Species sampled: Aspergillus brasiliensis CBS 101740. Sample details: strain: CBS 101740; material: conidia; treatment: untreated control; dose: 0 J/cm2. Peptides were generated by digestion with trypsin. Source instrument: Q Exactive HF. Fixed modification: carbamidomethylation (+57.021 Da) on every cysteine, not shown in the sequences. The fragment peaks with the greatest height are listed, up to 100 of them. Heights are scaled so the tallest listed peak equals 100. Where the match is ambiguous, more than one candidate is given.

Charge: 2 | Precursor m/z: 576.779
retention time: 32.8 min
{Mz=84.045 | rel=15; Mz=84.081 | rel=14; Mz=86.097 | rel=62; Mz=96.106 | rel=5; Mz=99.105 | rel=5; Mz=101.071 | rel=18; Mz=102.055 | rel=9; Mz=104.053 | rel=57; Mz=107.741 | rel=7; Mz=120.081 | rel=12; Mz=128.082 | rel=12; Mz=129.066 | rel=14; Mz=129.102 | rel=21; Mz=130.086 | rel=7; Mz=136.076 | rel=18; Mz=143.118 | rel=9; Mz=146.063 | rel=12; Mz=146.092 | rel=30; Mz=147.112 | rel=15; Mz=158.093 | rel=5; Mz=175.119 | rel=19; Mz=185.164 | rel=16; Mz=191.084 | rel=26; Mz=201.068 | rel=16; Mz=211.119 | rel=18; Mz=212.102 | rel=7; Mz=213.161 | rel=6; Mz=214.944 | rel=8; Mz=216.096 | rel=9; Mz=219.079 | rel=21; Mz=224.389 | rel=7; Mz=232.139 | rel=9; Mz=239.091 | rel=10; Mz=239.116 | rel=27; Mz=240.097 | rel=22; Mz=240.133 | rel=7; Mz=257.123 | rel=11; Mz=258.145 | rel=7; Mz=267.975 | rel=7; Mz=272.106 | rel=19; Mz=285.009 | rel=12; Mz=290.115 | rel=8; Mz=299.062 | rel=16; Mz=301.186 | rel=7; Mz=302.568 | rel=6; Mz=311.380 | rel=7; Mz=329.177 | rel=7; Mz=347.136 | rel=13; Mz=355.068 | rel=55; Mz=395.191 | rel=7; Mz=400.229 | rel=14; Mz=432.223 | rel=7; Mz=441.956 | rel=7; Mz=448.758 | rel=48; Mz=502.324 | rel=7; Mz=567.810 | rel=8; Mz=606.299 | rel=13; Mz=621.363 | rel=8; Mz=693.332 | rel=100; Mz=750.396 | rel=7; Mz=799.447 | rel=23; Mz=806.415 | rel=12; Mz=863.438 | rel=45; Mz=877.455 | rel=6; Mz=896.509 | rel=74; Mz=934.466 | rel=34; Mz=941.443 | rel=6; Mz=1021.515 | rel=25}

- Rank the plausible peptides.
  MSAGISCTLGR
Match probability: 99%

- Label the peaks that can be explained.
  86.097 L/I immonium; 101.071 int AG-CO; 104.053 M immonium; 129.066 int AG; 158.093 y1-NH3; 175.119 y1; 191.084 a2; 201.068 b2-H2O; 216.096 int SAG; 219.079 b2; 232.139 y2; 240.133 int GIS-H2O; 258.145 int GIS; 272.106 b3-H2O; 290.115 b3; 347.136 b4; 432.223 y8++; 606.299 y5; 693.332 y6; 806.415 y7; 863.438 y8; 934.466 y9; 1021.515 y10

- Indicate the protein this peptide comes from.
  Pyruvate decarboxylase (ASPBRDRAFT_116396, A0A1L9UWP5), residues 137 to 147.